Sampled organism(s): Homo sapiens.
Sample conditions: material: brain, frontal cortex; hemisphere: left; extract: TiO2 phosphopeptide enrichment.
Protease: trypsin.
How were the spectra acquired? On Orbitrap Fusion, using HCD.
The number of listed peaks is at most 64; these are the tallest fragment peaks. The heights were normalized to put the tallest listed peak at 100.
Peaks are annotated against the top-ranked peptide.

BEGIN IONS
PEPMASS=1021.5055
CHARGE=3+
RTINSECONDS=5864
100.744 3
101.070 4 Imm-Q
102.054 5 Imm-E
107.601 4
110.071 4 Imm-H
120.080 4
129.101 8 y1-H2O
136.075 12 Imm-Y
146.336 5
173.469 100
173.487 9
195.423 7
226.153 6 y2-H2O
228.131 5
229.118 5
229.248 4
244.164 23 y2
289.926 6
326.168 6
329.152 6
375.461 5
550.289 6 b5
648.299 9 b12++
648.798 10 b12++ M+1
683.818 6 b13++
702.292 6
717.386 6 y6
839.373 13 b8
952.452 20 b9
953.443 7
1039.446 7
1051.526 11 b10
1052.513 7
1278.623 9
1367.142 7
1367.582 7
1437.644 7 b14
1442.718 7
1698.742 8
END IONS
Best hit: ADIIHACDIVEDAAIAYGYNNIQMTLPK [fairly high]
Mods: none | Molecular formula: C135H212N34O43S2 | Explained intensity: 40% | Bonds covered: 9 of 27 | Source protein: Phenylalanine--tRNA ligase beta subunit (FARSB, Q9NSD9) | Organism: Homo sapiens | Neutral mass: 3061.495 Da | Residues whose order the peaks leave open: A1-H5, A6-D8, E11-D12, I15-I22, Q23-L26, P27-K28